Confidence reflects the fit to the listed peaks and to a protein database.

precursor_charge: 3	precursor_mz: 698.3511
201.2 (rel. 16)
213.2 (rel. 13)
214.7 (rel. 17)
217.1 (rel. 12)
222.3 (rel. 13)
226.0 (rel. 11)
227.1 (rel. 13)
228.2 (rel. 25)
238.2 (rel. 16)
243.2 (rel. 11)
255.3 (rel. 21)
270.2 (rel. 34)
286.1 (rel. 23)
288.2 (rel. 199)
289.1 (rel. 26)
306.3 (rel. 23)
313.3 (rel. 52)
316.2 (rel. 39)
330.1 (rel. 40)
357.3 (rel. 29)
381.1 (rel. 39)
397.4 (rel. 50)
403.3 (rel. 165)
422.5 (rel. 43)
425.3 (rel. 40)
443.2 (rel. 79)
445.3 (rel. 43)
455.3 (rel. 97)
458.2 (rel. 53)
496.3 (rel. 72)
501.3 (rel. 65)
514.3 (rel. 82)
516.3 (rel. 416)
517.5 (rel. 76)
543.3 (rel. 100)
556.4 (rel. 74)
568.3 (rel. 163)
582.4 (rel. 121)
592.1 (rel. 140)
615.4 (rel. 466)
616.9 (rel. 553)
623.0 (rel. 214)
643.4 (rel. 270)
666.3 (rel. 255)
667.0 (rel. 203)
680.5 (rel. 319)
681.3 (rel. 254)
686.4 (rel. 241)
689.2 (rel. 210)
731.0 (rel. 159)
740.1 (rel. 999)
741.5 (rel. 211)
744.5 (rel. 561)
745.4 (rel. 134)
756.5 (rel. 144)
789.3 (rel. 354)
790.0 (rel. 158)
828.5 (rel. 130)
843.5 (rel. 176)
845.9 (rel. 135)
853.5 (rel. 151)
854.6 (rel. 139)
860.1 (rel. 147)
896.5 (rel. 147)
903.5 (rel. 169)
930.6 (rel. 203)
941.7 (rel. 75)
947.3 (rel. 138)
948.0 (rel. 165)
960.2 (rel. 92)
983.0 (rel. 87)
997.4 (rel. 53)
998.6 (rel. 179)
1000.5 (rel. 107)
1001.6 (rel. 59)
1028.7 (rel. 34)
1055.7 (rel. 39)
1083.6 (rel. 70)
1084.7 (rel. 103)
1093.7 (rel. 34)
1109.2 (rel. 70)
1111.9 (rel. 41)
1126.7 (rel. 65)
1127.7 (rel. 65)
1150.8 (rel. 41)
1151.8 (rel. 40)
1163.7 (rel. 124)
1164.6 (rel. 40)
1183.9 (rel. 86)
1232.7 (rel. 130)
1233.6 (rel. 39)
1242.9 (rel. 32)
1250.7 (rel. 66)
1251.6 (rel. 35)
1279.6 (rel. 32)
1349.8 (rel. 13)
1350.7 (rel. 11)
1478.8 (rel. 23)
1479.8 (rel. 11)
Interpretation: [+57.0215]-AAEELEKDGYSVEVIDLR
Confidence: 50%
Also possible: AAEELEK[+57.0215]DGYSVEVIDLR [25%]; AAEELEKD[+57.0215]GYSVEVIDLR [10%]
Labelled peaks (best match):
- 270.2: y(2)-H2O
- 288.2: y(2)
- 403.3: y(3)
- 458.2: b(4)
- 516.3: y(4)
- 517.5: y(4) 13C
- 543.3: a(5)
- 582.4: b(10) 2+
- 615.4: y(5)
- 616.9: b(11)-H2O 2+
- 666.3: b(12)-H2O 2+
- 731.0: b(13)-H2O 2+
- 740.1: b(13) 2+
- 744.5: y(6)
- 745.4: y(6) 13C
- 789.3: b(14) 2+
- 828.5: b(7)
- 843.5: y(7)
- 845.9: b(15) 2+
- 903.5: b(16) 2+
- 930.6: y(8)
- 947.3: y(16) 2+
- 960.2: b(17) 2+
- 983.0: y(17) 2+
- 1000.5: b(9)
- 1001.6: b(9) 13C
- 1093.7: y(9)
- 1150.8: y(10)
- 1163.7: b(10)
- 1164.6: b(10) 13C
- 1250.7: b(11)
- 1251.6: b(11) 13C
- 1478.8: b(13)
- 1479.8: b(13) 13C

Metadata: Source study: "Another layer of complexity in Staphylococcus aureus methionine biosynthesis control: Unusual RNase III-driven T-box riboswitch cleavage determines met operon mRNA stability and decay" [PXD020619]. The sample derives from Staphylococcus aureus subsp. aureus str. Newman. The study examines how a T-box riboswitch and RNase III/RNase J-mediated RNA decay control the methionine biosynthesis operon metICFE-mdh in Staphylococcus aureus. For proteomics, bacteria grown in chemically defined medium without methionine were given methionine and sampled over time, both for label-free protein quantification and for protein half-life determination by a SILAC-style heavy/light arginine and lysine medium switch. Sample details: strain: Newman; material: cells; medium: chemically defined medium without methionine; treatment: methionine addition after methionine deprivation; dose: 10 mM methionine. Digestion of the proteins employed trypsin. The fragment scans are low resolution (about ±0.5 m/z).